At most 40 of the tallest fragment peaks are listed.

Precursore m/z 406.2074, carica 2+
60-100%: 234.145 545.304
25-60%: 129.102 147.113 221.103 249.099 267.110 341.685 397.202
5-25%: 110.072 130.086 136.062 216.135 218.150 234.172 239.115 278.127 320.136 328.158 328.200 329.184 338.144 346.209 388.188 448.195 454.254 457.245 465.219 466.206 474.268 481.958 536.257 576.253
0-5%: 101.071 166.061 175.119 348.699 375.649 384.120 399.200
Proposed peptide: EHAQQAK 99%
Modified residues: none
Elemental formula: C33H54N12O12
Mass error: +2.3 ppm
Explained intensity: 63%
Backbone bonds with an ion: 6 of 6
Organism: Akkermansia muciniphila
Precursor neutral mass: 810.400 Da
Stretches of unproven order: none
Matched peaks: y5 = 545.304; p-H2O^2 = 397.202; b2-H2O = 249.099; y1-H2O = 129.102; y6^2 = 341.685; y1 = 147.113; b2 = 267.110; y1-NH3 = 130.086; y4 = 474.268; b3-H2O = 320.136; b5-H2O = 576.253; imm. H = 110.072; b4-H2O = 448.195; y3-NH3 = 329.184; internal HAQQ = 465.219; y3 = 346.209; a2 = 239.115; y3-H2O = 328.200; b4 = 466.206; y4-NH3 = 457.245; b3 = 338.144; y2 = 218.150; imm. Q = 101.071; internal AQQA = 399.200

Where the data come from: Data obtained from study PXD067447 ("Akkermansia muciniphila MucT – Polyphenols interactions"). The sample comes from Akkermansia muciniphila ATCC BAA-835. Protease: trypsin. Mass spectrometer: Orbitrap Exploris 480. Fragmentation method: HCD.